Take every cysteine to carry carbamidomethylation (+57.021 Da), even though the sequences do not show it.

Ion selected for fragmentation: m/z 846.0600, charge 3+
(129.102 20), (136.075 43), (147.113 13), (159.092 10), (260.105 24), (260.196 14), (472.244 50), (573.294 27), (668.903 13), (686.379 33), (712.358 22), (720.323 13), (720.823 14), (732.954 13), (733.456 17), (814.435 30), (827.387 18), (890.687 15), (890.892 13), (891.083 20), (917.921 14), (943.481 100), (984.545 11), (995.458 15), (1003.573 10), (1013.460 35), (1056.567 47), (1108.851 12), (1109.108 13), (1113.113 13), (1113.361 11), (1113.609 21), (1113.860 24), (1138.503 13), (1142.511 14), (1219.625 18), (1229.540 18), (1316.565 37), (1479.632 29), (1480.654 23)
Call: RVSETLQEIYSSEWDGHEELK picked at isotope +1 90%
Mods: none; Chemical formula: C110H167N29O40; Calculated mass: 2534.1925 Da; Share of listed intensity explained: 67%; Bond coverage: 14 of 20; Source protein: Bridging integrator 2 (BIN2, Q9UBW5); Protein positions: 80-100; Order not fixed by the main ion series: R1-E4, G16-E19
Fragment ions: 147.113 -> y1 | 260.196 -> y2 | 712.358 -> y6 | 827.387 -> y7 | 1013.460 -> y8 | 1142.511 -> y9 | 1229.540 -> y10 | 1316.565 -> y11 | 1479.632 -> y12 | 472.244 -> b4 | 573.294 -> b5 | 686.379 -> b6 | 814.435 -> b7 | 943.481 -> b8 | 1056.567 -> b9 | 1219.625 -> b10 | 1138.503 -> b19++ | 129.102 -> y1-H2O | 995.458 -> y8-H2O | 136.075 -> immonium Y | 159.092 -> immonium W

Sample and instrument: Organism: Homo sapiens. Protease used: trypsin. The experiment used HCD for fragmentation.